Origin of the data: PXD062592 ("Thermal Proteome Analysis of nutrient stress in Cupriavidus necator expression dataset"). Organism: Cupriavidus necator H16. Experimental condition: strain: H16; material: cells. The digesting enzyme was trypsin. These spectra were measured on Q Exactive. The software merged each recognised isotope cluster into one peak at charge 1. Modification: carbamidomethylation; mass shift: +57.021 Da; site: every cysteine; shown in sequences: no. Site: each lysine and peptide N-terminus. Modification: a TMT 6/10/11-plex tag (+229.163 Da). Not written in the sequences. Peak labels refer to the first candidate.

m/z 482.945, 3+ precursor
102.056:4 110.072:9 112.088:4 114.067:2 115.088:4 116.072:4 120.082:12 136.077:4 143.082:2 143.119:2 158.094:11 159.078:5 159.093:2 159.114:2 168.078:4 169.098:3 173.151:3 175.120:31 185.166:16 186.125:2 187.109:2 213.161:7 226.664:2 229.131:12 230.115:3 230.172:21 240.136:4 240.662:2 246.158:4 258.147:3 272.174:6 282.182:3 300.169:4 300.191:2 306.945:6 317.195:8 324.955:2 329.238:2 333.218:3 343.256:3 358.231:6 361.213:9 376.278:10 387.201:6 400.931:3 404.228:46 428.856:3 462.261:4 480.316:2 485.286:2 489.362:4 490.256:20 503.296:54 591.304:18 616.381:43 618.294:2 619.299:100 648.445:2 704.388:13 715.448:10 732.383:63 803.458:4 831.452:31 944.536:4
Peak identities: imm. E 102.056; imm. R-NH3 112.088; int(AA-CO) 115.088; int(AA) 143.082; y1-NH3 158.094; int(SA) 159.078; int(VS-CO) 159.114; int(VS-H2O) 169.098; y1 175.120; int(IV-CO) 185.166; int(VS) 187.109; int(IV) 213.161; y2-NH3 229.131; int(SAA) 230.115; cleaved tag 230.172; int(VSA-H2O) 240.136; y2 246.158; int(VSA) 258.147; int(IVS-H2O) 282.182; y3-NH3 300.169; int(IVS) 300.191; y3 317.195; a1 333.218; y7++ 358.231; b1 361.213; y4-NH3 387.201; y4 404.228; a2 462.261; y5-H2O 485.286; b2 490.256; y5 503.296; a3 591.304; y6 616.381; b3 619.299; a4 704.388; y7 715.448; b4 732.383; a5 803.458; b5 831.452; b6 944.536
Likeliest peptide: MEEIVIVSAAR
Assignment confidence: 0.99
Modified residues: only the fixed ones; Chemical formula: C60[13C]4H112N15[15N]O19S